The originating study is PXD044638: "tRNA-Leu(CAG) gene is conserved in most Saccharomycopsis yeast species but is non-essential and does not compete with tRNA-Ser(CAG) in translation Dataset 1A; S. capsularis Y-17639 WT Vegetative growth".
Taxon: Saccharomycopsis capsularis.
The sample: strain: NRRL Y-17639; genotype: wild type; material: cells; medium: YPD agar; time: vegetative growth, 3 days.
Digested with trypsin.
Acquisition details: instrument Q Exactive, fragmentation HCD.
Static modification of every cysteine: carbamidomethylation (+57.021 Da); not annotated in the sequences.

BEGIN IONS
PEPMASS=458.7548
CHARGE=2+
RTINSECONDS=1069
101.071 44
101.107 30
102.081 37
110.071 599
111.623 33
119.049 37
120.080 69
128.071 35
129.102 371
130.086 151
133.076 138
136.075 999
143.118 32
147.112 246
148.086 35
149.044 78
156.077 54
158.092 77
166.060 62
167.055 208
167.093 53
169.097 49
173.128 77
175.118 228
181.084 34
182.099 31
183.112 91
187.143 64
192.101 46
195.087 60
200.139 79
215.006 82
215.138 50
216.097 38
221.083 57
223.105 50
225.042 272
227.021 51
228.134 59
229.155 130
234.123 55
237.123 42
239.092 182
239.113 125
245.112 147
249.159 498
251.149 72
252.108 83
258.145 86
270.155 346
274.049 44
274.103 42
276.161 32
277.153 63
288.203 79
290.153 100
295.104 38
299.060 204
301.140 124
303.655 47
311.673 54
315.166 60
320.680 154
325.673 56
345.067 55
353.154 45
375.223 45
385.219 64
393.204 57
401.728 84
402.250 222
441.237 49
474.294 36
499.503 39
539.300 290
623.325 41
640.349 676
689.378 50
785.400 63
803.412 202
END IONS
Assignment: LYTHNIR - confident, 99%
PTMs: none; Formula: C41H65N13O11; Backbone bonds with an ion: 6 of 6; Protein: Endonuclease/exonuclease/phosphatase domain-containing protein (DASC09_039180, A0AAV5QP68); Residues: 52-58; Observed mass: 915.495 Da; Residues the ladder does not order: none
Peak assignments: 136.08 is immonium Y, 640.35 is y5, 110.07 is immonium H, 249.16 is a2, 270.16 is y4^2, 539.30 is y4, 175.12 is y1, 402.25 is y3, 803.41 is y6, 320.68 is y5^2, 239.11 is internal-TH, 252.11 is internal-HN, 288.20 is y2, 200.14 is internal-NI-28, 158.09 is y1-17, 385.22 is y3-17, 785.40 is y6-18, 277.15 is b2, 228.13 is internal-NI, 393.20 is y6-18^2, 311.67 is y5-18^2, 353.15 is internal-THN, 623.33 is y5-17